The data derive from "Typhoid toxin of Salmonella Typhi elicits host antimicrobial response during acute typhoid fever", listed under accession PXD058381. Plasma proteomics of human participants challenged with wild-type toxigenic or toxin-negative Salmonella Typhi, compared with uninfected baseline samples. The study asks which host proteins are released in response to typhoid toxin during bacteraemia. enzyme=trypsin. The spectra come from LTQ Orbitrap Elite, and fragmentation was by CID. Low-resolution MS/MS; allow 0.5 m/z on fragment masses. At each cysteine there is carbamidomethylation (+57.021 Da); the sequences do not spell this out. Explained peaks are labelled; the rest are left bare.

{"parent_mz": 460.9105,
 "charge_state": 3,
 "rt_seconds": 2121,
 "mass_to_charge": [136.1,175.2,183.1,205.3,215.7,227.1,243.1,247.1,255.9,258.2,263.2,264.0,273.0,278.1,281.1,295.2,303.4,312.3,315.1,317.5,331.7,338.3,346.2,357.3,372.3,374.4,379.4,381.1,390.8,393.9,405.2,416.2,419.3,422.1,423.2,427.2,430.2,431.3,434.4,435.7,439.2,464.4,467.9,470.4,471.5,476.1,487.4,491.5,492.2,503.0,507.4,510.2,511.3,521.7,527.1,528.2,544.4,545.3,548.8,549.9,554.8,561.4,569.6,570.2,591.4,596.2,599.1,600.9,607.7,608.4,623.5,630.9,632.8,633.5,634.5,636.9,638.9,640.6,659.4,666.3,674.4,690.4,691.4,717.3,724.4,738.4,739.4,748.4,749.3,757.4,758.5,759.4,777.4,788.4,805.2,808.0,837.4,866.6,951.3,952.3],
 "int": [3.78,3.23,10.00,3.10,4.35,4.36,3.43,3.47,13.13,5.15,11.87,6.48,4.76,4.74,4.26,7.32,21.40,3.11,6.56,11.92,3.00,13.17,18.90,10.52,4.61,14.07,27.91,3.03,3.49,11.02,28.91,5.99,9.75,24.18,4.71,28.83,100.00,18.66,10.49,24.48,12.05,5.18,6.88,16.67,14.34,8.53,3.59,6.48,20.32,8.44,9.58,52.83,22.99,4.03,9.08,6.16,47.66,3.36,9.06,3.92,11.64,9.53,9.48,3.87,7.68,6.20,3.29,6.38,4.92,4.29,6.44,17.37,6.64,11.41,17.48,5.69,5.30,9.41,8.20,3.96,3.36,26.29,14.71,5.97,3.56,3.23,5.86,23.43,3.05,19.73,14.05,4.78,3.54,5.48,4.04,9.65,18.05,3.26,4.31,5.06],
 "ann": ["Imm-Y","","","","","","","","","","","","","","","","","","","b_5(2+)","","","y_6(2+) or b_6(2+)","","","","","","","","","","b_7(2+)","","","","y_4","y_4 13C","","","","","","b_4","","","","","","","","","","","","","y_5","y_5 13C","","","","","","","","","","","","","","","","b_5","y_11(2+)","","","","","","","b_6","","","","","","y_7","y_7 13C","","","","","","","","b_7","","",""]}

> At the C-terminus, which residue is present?
Lysine (K)

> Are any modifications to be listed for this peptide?
No, none to report.

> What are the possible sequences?
LKEVYGFNPEGK
Certainty: 0.99